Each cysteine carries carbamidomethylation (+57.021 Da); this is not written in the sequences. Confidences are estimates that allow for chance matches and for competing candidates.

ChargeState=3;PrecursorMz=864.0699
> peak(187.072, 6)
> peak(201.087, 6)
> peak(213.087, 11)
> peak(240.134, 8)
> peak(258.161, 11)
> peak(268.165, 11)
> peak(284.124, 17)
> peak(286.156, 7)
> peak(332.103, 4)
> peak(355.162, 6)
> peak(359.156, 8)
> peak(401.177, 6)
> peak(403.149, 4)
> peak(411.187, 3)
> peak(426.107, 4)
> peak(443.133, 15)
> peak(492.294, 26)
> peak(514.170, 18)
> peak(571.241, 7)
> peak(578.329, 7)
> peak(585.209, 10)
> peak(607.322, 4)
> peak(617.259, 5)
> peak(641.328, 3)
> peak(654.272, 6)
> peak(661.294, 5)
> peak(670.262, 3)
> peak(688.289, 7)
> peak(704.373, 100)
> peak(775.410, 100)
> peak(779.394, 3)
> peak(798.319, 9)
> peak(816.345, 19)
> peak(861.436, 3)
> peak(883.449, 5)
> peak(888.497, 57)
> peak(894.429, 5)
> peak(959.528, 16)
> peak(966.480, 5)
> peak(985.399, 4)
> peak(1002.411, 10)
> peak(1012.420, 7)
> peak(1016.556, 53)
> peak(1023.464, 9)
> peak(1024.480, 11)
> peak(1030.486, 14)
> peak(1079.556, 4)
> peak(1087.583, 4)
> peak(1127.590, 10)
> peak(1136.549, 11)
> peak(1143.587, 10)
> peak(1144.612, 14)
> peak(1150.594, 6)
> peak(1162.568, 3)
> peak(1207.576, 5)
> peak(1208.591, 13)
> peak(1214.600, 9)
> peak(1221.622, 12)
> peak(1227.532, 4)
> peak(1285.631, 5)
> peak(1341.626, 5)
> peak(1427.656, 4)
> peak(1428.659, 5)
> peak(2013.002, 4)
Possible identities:
1. WVDSEAQGEGENGSGAGAIAPDAFVR, probability 90%
Mods: none
Formula: C110H164N32O41
Protein match: RFA2 protein (SMACR_04802, A0A8S9A6W6)
Organism: Sordaria macrospora
Precursor neutral mass: 2589.188 Da
Residues the ladder does not order: W1-V2, S4-E5, G8-E9, G10-S14, A23-R26
Assignments:
> peak(187.072, 6) "internal GE"
> peak(201.087, 6) "internal EA"
> peak(213.087, 11) "internal PD"
> peak(240.134, 8) "?"
> peak(258.161, 11) "a2"
> peak(268.165, 11) "?"
> peak(284.124, 17) "internal APD"
> peak(286.156, 7) "b2"
> peak(332.103, 4) "?"
> peak(355.162, 6) "internal APDA"
> peak(359.156, 8) "?"
> peak(401.177, 6) "b3"
> peak(403.149, 4) "internal DSEA"
> peak(411.187, 3) "?"
> peak(426.107, 4) "?"
> peak(443.133, 15) "?"
> peak(492.294, 26) "y4"
> peak(514.170, 18) "?"
> peak(571.241, 7) "?"
> peak(578.329, 7) "?"
> peak(585.209, 10) "?"
> peak(607.322, 4) "y5"
> peak(617.259, 5) "b5"
> peak(641.328, 3) "?"
> peak(654.272, 6) "?"
> peak(661.294, 5) "?"
> peak(670.262, 3) "?"
> peak(688.289, 7) "b6"
> peak(704.373, 100) "y6"
> peak(775.410, 100) "y7"
> peak(779.394, 3) "?"
> peak(798.319, 9) "?"
> peak(816.345, 19) "b7"
> peak(861.436, 3) "?"
> peak(883.449, 5) "?"
> peak(888.497, 57) "y8"
> peak(894.429, 5) "?"
> peak(959.528, 16) "y9"
> peak(966.480, 5) "?"
> peak(985.399, 4) "b9-NH3"
> peak(1002.411, 10) "b9"
> peak(1012.420, 7) "?"
> peak(1016.556, 53) "y10"
> peak(1023.464, 9) "?"
> peak(1024.480, 11) "?"
> peak(1030.486, 14) "?"
> peak(1079.556, 4) "?"
> peak(1087.583, 4) "y11"
> peak(1127.590, 10) "y12-NH3"
> peak(1136.549, 11) "?"
> peak(1143.587, 10) "?"
> peak(1144.612, 14) "y12"
> peak(1150.594, 6) "?"
> peak(1162.568, 3) "?"
> peak(1207.576, 5) "?"
> peak(1208.591, 13) "?"
> peak(1214.600, 9) "y13-NH3"
> peak(1221.622, 12) "?"
> peak(1227.532, 4) "?"
> peak(1285.631, 5) "?"
> peak(1341.626, 5) "?"
> peak(1427.656, 4) "?"
> peak(1428.659, 5) "?"
> peak(2013.002, 4) "?"

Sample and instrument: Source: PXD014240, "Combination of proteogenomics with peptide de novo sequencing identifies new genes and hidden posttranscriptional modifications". The material is from Sordaria macrospora. Recorded for this sample: strain: R19027 (wild type); genotype: wild type; genome: PRJNA391581; material: mycelium; time: 7 days; medium: BMM liquid medium; method: trypsin digestion, pH 8. The peptides result from digestion with trypsin.